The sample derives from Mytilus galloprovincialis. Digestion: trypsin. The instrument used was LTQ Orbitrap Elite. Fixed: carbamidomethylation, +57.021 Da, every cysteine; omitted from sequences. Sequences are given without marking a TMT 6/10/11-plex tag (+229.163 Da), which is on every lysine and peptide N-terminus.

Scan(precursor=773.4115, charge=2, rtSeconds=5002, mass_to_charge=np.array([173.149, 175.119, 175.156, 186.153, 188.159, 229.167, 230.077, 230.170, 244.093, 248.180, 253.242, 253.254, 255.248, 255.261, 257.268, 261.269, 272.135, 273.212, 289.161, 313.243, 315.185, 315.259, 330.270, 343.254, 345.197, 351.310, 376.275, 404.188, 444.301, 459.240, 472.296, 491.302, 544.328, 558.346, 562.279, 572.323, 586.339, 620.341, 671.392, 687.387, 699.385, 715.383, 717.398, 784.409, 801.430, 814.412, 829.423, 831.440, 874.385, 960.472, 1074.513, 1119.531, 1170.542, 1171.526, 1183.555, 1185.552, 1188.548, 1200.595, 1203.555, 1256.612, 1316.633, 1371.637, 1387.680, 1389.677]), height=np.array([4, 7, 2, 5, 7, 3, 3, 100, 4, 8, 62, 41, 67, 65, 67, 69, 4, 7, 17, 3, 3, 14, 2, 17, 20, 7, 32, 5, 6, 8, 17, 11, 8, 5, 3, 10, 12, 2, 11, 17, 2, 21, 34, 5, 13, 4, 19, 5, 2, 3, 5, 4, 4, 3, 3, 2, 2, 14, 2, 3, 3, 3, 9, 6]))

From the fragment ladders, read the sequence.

For the precursor at m/z 773.4115 in charge state 2+, the neutral mass is 1544.808 Da.

y ions read from the C-terminal end; the starting point is water plus a proton (19.018):
y1 376.275: +357.257 = K(+229.16)
y2 491.302: +115.027 = D
y3 620.341: +129.039 = E
y4 717.398: +97.057 = P
y5 831.440: +114.042 = N
Between the last y ion and the whole peptide (MH+): 714.38 = unidentified residues

For the b series, read from the N-terminus and start from a proton (1.007):
b1 343.254: +342.247 = L/I with the terminal +229.16
b2 472.296: +129.042 = E
b3 586.339: +114.043 = N
b4 715.383: +129.044 = E
b5 829.423: +114.040 = N
b ion 1170.542: +341.119 = unidentified residues
From the final b ion to the full peptide (MH+, water subtracted): 357.26 = K(+229.16)

Result: LENENPEDK, 1544.809 Da (calculated). The masses do not tell L from I, so that choice is not read from the ladders.

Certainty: 99%
Peak assignments: whole tag (230.17) | y(4) (717.40) | y(1) (376.28) | b(4) (715.38) | b(5) (829.42) | b(2) (472.30) | b(1) (343.25) | a(4) (687.39) | a(1) (315.26) | a(5) (801.43) | b(3) (586.34) | y(2) (491.30) | a(2) (444.30) | a(3) (558.35) | y(5) (831.44) | b(8) (1170.54) | y(5)-NH3 (814.41) | y(3) (620.34) | y(8)-H2O (1185.55) | y(4)-H2O (699.39)